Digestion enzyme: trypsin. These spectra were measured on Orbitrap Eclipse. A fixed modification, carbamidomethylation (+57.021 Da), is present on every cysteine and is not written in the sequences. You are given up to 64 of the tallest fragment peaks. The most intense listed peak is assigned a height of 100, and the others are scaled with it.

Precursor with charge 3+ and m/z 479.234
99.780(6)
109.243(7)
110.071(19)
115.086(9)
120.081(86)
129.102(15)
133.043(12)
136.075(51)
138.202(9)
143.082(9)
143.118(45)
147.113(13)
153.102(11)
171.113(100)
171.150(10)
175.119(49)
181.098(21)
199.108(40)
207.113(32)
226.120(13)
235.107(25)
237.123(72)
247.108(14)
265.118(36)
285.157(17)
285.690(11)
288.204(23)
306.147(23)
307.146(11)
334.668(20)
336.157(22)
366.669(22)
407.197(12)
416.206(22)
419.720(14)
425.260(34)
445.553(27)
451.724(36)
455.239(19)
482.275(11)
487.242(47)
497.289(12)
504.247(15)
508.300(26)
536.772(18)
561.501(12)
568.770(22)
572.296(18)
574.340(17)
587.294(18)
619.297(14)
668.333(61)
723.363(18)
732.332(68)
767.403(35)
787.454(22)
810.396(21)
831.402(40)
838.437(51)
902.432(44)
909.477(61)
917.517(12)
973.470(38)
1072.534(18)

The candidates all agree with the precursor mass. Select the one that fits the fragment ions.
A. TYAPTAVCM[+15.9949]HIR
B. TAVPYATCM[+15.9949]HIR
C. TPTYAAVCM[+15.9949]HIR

C; TPTYAAVCM[+15.9949]HIR. Matched ions (b and y): 12 for A, 6 for B and 15 for C.

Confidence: firm
Peak assignments: 110.071: imm H; 115.086: AA-CO internal; 133.043: imm C(cam); 136.075: imm Y; 143.082: AA internal; 171.113: a2; 175.119: y1; 181.098: b2-H2O; 199.108: b2; 207.113: YA-CO internal; 235.107: YA internal; 237.123: TY-CO internal; 247.108: TY-H2O internal; 265.118: TY internal; 288.204: y2; 306.147: YAA internal; 334.668: y5-CH4SO²⁺; 336.157: TYA internal; 366.669: y5²⁺; 407.197: TYAA internal; 416.206: y6²⁺; 419.720: y7-CH4SO²⁺; 425.260: y3; 445.553: y11³⁺; 451.724: y7²⁺; 455.239: y8-CH4SO²⁺; 487.242: y8²⁺; 504.247: PTYAA internal; 508.300: y4-CH4SO; 536.772: y9-CH4SO²⁺; 568.770: y9²⁺; 572.296: y4; 587.294: b6-H2O; 619.297: y10²⁺; 668.333: y5-CH4SO; 732.332: y5; 767.403: y6-CH4SO; 831.402: y6; 838.437: y7-CH4SO; 902.432: y7; 909.477: y8-CH4SO; 973.470: y8; 1072.534: y9-CH4SO